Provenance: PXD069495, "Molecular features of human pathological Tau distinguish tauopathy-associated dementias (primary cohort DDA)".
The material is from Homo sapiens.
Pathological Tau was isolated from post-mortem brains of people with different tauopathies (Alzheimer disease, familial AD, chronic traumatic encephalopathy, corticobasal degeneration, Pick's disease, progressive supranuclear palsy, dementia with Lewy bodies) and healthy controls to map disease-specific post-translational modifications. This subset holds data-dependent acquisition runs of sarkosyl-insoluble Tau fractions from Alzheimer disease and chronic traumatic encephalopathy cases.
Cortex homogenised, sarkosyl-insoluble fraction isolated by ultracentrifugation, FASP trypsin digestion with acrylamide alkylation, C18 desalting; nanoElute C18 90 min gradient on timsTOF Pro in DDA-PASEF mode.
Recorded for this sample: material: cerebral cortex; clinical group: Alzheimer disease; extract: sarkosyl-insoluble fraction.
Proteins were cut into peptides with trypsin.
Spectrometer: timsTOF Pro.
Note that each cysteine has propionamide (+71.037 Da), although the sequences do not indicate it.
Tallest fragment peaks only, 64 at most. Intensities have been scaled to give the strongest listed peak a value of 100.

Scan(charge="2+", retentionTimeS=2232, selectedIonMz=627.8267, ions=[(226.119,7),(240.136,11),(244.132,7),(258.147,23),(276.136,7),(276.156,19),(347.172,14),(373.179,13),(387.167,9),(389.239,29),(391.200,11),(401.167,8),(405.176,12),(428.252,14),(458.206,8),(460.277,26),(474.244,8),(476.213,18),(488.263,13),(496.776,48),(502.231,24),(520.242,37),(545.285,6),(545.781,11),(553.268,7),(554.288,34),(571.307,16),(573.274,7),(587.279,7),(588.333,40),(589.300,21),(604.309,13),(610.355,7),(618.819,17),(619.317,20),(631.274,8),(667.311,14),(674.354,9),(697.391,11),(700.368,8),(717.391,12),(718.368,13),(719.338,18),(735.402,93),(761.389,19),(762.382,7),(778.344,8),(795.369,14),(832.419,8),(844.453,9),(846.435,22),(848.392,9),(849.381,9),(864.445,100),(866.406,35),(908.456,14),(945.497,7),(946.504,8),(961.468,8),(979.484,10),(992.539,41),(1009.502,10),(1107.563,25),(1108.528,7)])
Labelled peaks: 276.156 y2 | 389.239 y3 | 460.277 y4 | 588.333 y5 | 735.402 y6 | 864.445 y7 | 992.539 y8 | 496.776 y8++ | 1107.563 y9 | 554.288 y9++ | 391.200 b3 | 520.242 b4 | 667.311 b5 | 795.369 b6 | 866.406 b7 | 979.484 b8 | 1108.528 b9 | 258.147 y2-H2O | 571.307 y5-NH3 | 717.391 y6-H2O | 718.368 y6-NH3 | 846.435 y7-H2O | 488.263 y8-NH3++ | 545.285 y9-H2O++ | 545.781 y9-NH3++ | 502.231 b4-H2O | 778.344 b6-NH3 | 848.392 b7-H2O | 849.381 b7-NH3 | 961.468 b8-H2O | 618.819 p-H2O++ | 619.317 p-NH3++ | 276.136 internal FQ | 347.172 internal FQA | 387.167 internal EFQ-H2O | 405.176 internal EFQ | 476.213 internal EFQA
Assignment: FDKEFQALEK (confidence 99%)
Modified residues: none | Chemical formula: C58H87N13O18 | Calculated monoisotopic mass: 1253.6292 Da | Mass error: +7.7 ppm | Share of listed intensity explained: 76% | Bonds covered: 9 of 9 | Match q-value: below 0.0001 | Taxon: Homo sapiens | Neutral mass: 1253.639 Da | Order taken from the database: none